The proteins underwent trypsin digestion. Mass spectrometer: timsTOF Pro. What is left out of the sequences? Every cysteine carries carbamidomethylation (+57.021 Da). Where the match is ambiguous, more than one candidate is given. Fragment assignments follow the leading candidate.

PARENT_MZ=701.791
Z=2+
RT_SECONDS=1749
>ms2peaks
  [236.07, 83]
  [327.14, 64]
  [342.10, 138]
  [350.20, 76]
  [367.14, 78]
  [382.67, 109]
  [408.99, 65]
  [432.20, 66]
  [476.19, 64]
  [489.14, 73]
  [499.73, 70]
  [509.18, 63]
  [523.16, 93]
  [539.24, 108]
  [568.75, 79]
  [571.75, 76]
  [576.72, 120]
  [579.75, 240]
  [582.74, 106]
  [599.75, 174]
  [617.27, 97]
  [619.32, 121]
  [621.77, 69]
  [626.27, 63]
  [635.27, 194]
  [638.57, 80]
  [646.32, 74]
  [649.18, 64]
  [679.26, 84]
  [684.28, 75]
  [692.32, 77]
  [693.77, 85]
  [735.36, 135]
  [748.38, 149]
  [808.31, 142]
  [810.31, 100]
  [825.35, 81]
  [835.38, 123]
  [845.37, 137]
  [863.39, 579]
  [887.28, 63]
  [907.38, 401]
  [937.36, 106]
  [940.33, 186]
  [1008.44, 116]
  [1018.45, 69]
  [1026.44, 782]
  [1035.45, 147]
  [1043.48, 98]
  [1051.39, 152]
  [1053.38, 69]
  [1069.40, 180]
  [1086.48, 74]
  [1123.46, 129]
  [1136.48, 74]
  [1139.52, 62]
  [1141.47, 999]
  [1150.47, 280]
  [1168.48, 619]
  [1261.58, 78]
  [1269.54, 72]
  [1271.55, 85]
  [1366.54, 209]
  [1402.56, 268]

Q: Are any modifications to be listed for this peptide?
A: No modifications to list.

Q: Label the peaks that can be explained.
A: b7^2 at 432.20, y4-NH3 at 523.16, b5 at 619.32, b10-H2O^2 at 626.27, b10^2 at 635.27, b7-H2O at 845.37, b7 at 863.39, b8-H2O at 1008.44, b8 at 1026.44, y8-H2O at 1051.39, y8 at 1069.40, b9-H2O at 1123.46, b9 at 1141.47, y9-H2O at 1150.47, y9 at 1168.48, b10 at 1269.54, parent at 1402.56

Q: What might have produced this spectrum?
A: SFVERDEYDQD - 99%

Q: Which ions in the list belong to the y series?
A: y8 and y9.

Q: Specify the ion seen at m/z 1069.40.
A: Assignment for m/z 1069.40: y8, i.e. the last 8 residues (ERDEYDQD), charge 1+.

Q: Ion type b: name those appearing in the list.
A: b5, b7, b8, b9 and b10.

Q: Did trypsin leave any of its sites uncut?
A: After R5; 1 in total.